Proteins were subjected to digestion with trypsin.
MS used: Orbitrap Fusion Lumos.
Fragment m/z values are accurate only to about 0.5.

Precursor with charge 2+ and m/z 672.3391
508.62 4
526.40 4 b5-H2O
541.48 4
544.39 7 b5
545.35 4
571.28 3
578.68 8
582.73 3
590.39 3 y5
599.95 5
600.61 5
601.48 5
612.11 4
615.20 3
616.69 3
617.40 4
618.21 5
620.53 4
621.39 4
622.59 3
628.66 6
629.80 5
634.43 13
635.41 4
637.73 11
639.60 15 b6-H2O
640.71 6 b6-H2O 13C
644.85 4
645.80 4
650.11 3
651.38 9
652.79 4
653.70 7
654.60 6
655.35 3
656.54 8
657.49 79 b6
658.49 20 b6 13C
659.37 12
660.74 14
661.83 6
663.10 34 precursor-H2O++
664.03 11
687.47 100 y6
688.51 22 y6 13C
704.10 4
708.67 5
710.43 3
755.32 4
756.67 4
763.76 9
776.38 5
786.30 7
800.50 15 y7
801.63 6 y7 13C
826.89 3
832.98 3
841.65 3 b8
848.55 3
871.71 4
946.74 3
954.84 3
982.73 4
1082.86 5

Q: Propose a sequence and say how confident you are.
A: EITEALPSLQDQ - 0.99

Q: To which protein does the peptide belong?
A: DJ-1/PfpI domain-containing protein (SELMODRAFT_271053, D8RSI9), residues 205 to 216.